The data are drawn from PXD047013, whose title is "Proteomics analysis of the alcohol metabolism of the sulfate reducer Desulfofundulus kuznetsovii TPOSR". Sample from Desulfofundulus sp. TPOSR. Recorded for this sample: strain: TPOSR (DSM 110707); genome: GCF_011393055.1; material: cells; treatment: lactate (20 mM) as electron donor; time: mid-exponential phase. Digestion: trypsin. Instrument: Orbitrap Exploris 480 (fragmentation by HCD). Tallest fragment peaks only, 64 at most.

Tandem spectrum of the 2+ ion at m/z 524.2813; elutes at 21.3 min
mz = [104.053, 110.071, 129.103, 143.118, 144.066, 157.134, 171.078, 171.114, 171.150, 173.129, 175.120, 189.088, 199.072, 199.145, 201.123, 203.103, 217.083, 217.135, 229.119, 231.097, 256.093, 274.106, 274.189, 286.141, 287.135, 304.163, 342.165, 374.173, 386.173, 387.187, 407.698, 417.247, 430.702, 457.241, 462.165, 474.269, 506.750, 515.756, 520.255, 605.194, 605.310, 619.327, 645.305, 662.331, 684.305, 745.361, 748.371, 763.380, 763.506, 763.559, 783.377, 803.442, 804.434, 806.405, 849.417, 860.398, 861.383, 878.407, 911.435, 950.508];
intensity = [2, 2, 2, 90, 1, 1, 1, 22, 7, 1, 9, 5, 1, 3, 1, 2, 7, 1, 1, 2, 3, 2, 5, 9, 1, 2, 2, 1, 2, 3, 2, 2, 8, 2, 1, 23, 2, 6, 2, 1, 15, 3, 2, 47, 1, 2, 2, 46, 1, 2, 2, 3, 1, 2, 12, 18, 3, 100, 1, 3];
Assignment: VVTEVMDVR 0.90
PTMs: none
Formula: C44H78N12O15S
Calculated monoisotopic mass: 1046.5430 Da
Matched intensity: 9%
Bonds covered: 6 of 8
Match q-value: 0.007
Source protein: 3-deoxy-D-arabinoheptulosonate-7-phosphate synthase (SAMN02745219_02016, A0A1M6HH23)
Precursor neutral mass: 1046.548 Da
Order not fixed by the main ion series: M6-D7
Peak assignments: {"Imm-M": 104.053, "a2": 171.150, "y1": 175.120, "b2": 199.145, "y2": 274.189, "y4": 520.255, "y5": 619.327, "y6": 748.371, "y7": 849.417}